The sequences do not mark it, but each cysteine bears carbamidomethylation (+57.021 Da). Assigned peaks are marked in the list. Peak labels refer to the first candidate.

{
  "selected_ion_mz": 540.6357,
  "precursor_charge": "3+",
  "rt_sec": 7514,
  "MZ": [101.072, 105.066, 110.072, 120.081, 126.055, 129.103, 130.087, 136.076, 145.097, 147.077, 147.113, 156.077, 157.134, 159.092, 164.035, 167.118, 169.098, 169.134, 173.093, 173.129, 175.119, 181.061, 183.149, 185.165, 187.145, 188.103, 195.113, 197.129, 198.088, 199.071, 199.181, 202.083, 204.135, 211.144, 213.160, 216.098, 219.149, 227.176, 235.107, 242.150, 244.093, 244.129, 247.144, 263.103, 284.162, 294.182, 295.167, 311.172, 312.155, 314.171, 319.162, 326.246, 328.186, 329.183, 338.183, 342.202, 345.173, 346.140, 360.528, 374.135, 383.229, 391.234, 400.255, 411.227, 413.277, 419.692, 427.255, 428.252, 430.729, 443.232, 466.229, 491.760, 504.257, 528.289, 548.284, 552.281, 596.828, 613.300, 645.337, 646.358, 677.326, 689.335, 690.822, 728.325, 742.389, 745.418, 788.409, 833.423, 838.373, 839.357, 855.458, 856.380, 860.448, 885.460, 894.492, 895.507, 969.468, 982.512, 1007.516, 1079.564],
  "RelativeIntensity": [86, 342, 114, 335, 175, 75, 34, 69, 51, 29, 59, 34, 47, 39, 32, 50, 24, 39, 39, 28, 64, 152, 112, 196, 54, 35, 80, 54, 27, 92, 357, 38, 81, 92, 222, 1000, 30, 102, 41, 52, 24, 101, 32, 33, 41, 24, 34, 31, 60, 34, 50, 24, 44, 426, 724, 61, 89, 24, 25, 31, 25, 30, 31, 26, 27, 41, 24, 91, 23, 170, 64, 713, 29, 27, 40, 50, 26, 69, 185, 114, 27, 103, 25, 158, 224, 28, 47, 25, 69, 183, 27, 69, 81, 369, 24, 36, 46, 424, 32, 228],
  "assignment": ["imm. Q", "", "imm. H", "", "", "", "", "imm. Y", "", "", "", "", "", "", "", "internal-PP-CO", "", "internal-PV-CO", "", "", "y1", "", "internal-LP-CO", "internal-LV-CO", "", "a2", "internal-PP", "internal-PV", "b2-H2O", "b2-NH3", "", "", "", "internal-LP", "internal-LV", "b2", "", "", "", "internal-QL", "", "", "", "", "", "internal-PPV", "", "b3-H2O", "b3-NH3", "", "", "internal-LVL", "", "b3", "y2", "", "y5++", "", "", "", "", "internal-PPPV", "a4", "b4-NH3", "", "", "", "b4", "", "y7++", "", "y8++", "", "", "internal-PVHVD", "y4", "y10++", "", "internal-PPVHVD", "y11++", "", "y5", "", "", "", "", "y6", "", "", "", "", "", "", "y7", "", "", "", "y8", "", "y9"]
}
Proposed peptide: SQLVLPPPVHVDYR
Posterior probability: 99%
Calculated mass: 1618.8831 Da; Share of listed intensity explained: 61%; Bond coverage: 11 of 13; Protein: General transcription factor IIH subunit 3 (GTF2H3, A0A8V1A6S6); Taxon: Gallus gallus

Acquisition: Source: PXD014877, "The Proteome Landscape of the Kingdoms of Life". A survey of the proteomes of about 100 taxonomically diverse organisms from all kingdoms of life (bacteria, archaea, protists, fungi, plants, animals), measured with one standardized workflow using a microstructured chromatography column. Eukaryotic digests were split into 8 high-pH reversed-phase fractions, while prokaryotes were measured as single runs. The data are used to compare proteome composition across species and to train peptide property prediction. Protease used: trypsin. Run on Q Exactive, fragmented with HCD.